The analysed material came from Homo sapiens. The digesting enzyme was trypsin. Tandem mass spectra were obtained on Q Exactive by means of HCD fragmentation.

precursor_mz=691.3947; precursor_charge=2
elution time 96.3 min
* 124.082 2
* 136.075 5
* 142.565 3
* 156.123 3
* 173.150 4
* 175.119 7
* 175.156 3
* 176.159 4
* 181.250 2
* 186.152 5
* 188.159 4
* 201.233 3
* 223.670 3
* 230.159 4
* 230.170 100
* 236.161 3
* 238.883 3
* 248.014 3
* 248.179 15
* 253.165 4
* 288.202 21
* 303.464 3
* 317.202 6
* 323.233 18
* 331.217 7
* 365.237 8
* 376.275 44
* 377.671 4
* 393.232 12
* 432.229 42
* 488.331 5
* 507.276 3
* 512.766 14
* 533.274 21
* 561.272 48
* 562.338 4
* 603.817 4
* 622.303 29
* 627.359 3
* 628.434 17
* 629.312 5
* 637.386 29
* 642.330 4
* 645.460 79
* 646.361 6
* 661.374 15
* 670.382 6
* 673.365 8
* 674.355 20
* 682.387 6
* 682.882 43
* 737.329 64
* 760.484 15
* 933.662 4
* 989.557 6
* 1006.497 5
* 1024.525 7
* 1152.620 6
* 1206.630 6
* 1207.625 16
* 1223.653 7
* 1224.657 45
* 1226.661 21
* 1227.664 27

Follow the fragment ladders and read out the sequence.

The precursor m/z of 691.3947 at charge 2+ translates to a neutral mass of 1380.775 Da.

Beginning at water plus a proton (19.018), read the y ions from the C-terminus:
y1 376.275: +357.257 = K(+229.16)
y3 645.460: +269.185 = a gap consistent with L/I + R
y4 760.484: +115.024 = D
y6 989.557: +229.073 = a gap consistent with D + N
Between the last y ion and the whole peptide (MH+): 392.23 = Y with the terminal +229.16

b ladder, read from the N-terminal end, beginning with a proton (1.007):
b1 393.232: +392.225 = Y with the terminal +229.16
b2 507.276: +114.044 = N
b3 622.303: +115.027 = D
b4 737.329: +115.026 = D
The last b ion falls 626.44 short of MH+ minus water, which corresponds to unidentified residues

These steps get as far as [+229.1629]-YNDD{269.185}K[+229.1629], leaving the gaps open.

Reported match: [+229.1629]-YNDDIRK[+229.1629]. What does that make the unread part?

- IR: calculated 269.185, observed 269.185
Calculated mass 1380.777 Da; observed 1380.775 Da.

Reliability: 95%
Assignments: 136.08 Imm-Y, 230.17 tag ion, 365.24 a1, 376.28 y1, 393.23 b1, 507.28 b2, 622.30 b3, 628.43 y3-NH3, 645.46 y3, 682.39 parent-H2O++, 682.88 parent-NH3++, 737.33 b4, 760.48 y4, 989.56 y6